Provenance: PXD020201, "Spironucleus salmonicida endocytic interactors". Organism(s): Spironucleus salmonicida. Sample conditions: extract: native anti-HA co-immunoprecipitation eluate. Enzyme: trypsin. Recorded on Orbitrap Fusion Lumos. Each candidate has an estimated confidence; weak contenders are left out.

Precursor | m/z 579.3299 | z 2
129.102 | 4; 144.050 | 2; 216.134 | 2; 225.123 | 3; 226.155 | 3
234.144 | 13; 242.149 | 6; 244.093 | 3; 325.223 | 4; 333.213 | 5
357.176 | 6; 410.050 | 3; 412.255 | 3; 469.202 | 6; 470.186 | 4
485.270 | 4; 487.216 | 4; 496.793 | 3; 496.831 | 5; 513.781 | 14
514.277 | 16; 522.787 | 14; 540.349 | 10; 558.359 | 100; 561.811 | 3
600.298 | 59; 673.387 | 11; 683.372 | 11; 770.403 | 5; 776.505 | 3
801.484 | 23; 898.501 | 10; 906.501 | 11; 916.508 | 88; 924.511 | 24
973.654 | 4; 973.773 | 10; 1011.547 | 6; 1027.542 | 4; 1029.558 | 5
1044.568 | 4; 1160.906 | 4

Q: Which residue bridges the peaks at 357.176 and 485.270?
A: The gap amounts to 128.094; the matching residue is lysine (K) at residue mass 128.095.

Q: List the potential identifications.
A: IQDKDPKVSK [99%]

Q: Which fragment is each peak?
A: 129.102 [y1-H2O] | 216.134 [y2-H2O] | 225.123 [b2-NH3] | 226.155 [PK internal] | 234.144 [y2] | 242.149 [b2] | 244.093 [QD internal] | 325.223 [PKV internal] | 333.213 [y3] | 357.176 [b3] | 412.255 [PKVS internal] | 485.270 [b4] | 487.216 [QDKD internal] | 513.781 [y9-H2O++] | 514.277 [y9-NH3++] | 522.787 [y9++] | 540.349 [y5-H2O] | 558.359 [y5] | 600.298 [b5] | 673.387 [y6] | 801.484 [y7] | 898.501 [y8-H2O] | 906.501 [b8-H2O] | 916.508 [y8] | 924.511 [b8] | 1011.547 [b9] | 1027.542 [y9-NH3] | 1044.568 [y9]

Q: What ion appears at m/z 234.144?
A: m/z 234.144 corresponds to y2, i.e. the last 2 residues (SK), charge 1+.